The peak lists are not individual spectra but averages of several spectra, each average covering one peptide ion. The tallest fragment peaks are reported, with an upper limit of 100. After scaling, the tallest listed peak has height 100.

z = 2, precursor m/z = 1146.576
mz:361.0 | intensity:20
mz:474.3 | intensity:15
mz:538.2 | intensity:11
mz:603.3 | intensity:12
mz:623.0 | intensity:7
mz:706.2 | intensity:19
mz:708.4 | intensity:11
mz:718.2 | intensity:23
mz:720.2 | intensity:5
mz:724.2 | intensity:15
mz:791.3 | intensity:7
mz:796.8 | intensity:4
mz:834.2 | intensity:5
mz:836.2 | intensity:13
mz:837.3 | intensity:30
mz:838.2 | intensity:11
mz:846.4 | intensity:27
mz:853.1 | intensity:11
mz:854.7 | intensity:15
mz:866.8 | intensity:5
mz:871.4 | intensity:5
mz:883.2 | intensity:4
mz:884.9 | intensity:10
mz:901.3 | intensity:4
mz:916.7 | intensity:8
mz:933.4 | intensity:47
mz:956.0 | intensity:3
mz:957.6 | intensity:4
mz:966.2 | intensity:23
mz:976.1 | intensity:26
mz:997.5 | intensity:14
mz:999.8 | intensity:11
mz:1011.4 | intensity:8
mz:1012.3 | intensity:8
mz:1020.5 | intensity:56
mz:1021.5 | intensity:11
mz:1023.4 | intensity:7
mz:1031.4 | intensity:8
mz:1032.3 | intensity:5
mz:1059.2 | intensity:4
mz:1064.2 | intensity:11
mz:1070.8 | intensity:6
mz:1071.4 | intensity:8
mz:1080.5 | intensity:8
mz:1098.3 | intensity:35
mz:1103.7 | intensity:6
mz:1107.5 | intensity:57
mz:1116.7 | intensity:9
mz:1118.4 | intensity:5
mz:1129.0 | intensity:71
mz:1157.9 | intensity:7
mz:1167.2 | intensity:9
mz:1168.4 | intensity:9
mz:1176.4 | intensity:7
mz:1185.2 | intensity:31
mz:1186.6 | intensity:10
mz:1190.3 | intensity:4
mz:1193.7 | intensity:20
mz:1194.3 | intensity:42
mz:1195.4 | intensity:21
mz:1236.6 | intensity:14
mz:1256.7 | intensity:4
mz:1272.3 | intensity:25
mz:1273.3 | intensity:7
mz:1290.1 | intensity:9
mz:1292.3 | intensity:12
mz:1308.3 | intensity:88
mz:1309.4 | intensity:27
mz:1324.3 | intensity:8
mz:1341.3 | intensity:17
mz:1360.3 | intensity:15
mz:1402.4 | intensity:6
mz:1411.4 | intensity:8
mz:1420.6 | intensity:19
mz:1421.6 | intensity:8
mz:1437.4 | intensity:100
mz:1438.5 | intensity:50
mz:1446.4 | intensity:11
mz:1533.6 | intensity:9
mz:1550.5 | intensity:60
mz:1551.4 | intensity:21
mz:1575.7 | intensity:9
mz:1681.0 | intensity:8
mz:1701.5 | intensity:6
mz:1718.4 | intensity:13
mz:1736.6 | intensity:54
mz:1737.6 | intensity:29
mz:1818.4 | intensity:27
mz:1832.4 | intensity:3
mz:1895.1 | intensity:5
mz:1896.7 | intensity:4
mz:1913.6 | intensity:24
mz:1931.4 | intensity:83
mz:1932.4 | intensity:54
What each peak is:
361.0 y3+
474.3 y4+
538.2 b5-H2O+
603.3 y5+
718.2 y6+
724.2 b7-H2O+
837.3 b8-H2O+
838.2 b8-H2O+ M+1
846.4 y7+
933.4 y8+
966.2 b9-H2O+
976.1 y18++
1020.5 y9+
1021.5 y9+ M+1
1031.4 y19-H2O++
1080.5 b10-H2O+
1098.3 b10+
1107.5 y10+
1176.4 y11-H2O+
1185.2 b11+
1194.3 y11+
1195.4 y11+ M+1
1272.3 b12+
1273.3 b12+ M+1
1308.3 y12+
1309.4 y12+ M+1
1341.3 b13-H2O+
1437.4 y13+
1438.5 y13+ M+1
1446.4 b14+
1550.5 y14+
1551.4 y14+ M+1
1736.6 y16+
1737.6 y16+ M+1
1818.4 b17+
1913.6 b18-H2O+
Proposed peptide: VLETLGEIENSSSSQDEIITK
Match confidence: secure
Modified residues: none
Chemical formula: C96H162N24O40
Share of listed intensity explained: 62%
Bonds covered: 14 of 20
Protein match: Uncharacterized protein tam13 (tam13, G2TRQ0)
Species: Schizosaccharomyces pombe

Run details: The specimen is from Schizosaccharomyces pombe. Note that fragmentation was by CID. MS2 resolution: low (0.5 m/z tolerance).